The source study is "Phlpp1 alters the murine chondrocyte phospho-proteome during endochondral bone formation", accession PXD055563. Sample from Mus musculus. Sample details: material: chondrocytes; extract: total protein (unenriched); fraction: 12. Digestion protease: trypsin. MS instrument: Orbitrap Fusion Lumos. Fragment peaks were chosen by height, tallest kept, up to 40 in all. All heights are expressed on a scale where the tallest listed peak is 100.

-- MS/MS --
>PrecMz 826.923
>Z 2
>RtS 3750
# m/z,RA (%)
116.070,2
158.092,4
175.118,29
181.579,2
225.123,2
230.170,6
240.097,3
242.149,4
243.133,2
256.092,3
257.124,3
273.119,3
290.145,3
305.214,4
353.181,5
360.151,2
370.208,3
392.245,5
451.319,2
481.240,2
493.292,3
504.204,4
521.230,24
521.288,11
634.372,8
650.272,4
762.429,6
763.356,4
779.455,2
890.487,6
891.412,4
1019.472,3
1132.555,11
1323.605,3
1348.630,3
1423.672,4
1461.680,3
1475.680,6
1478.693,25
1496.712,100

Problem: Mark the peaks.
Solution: y1+ +R at 175.118, y2+ +D at 290.145, y5+ +GSS at 521.230, y6+ +E at 650.272, y7+ +L at 763.356, y8+ +Q at 891.412, y9+ +Q at 1019.472, y10+ +L at 1132.555, b1+ +[TMTpro]-S at 392.245, b2+ +E at 521.288, b3+ +L at 634.372, b4+ +Q at 762.429, b5+ +Q at 890.487, y1-NH3+ at 158.092, y2-NH3+ at 273.119, y3-NH3+ at 360.151, y5-NH3+ at 504.204, a2+ at 493.292, internal EL-H2O at 225.123, internal LQ at 242.149, internal EL at 243.133, internal QQ at 257.124, internal LQQ at 370.208, cleaved tag at 305.214

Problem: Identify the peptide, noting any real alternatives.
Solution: {"[TMTpro]-SELQQLEGSSDR": 0.99}